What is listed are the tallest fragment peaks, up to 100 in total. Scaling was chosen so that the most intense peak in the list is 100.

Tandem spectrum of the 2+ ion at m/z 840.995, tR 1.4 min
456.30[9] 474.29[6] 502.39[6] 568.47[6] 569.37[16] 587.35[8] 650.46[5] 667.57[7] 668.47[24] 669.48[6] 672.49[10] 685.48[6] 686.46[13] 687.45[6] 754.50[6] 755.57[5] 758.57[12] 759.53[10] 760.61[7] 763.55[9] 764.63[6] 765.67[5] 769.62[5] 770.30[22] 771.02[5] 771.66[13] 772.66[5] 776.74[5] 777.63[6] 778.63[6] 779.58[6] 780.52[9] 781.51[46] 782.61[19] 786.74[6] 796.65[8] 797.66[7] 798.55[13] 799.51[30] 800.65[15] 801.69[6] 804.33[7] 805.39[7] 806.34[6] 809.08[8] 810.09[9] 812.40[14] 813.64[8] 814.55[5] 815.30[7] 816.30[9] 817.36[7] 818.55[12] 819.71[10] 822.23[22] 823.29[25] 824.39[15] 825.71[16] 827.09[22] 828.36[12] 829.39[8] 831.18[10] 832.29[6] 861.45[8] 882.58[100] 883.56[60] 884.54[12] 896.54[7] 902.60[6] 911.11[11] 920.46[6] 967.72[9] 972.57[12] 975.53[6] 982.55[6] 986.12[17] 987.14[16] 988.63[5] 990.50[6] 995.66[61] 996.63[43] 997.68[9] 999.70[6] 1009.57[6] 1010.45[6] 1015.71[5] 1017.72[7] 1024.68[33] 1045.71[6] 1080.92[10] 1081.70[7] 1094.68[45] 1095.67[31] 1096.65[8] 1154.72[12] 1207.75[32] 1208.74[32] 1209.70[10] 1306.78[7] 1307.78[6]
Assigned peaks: 502.39 [y5] | 672.49 [y7 +GI] | 882.58 [y9 +PI] | 995.66 [y10 +L] | 1094.68 [y11 +V] | 1207.75 [y12 +I] | 474.29 [b5] | 587.35 [b6 +I] | 686.46 [b7 +V] | 799.51 [b8 +L] | 896.54 [b9 +P] | 1009.57 [b10 +I] | 456.30 [b5-18] | 569.37 [b6-18] | 668.47 [b7-18] | 781.51 [b8-18] | 687.45 [b7 M+1] | 782.61 [b8-18 M+1] | 800.65 [b8 M+1] | 883.56 [y9 M+1] | 996.63 [y10 M+1] | 1095.67 [y11 M+1]
Top candidate: GTN(+0.98)TVIVLPIGIGQLGK
Posterior probability: 0.95
Other possibilities: none
Chemical formula: C76H133N19O23 | Bonds covered: 7 of 16 | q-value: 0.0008 | Residues the ladder does not order: G1-V5, G11-I12, G13-K17

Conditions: Protease for the digest: trypsin. Mass spectrometer: LTQ Orbitrap Velos. Low-resolution MS/MS; allow 0.5 m/z on fragment masses.